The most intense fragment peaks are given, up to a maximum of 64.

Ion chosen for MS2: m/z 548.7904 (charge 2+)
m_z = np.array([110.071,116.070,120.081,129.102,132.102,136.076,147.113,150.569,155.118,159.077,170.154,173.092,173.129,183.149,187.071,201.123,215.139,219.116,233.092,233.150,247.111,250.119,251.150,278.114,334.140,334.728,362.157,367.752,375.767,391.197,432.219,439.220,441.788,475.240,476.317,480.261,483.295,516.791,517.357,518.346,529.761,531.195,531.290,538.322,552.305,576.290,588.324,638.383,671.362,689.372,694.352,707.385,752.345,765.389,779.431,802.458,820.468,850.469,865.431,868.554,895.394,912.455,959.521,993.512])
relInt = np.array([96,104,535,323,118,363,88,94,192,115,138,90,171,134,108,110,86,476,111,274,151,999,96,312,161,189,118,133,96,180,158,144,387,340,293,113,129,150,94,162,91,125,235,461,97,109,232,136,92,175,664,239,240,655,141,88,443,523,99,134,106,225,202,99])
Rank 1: M[Oxidation]VANLLYEK
Match probability: 0.90
Molecular formula: C49H81N11O15S
Share of listed intensity explained: 18%
Species: Homo sapiens
Precursor neutral mass: 1095.566 Da
Order not shown by the fragments: M1-V2, N4-L5, Y7-E8
Peak annotations:
- y1, 147.113
- y3, 439.220
- y4, 552.305
- y6, 779.431
- y7, 850.469
- b2, 247.111
- y1-H2O, 129.102
- a2, 219.116
- parent-CH4SO(2+), 516.791
- immonium Y, 136.076
Probably co-isolated: NYLSHHLTI [z=2] - y1 132.102, y2 233.150, b2 278.114, b3 391.197, y4 483.295, y6 707.385, b6 752.345, y7 820.468, b7 865.431

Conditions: Organism(s): Homo sapiens. The peptides were not produced by a protease digestion step. Tandem mass spectra were obtained on Orbitrap Fusion Lumos by means of HCD fragmentation.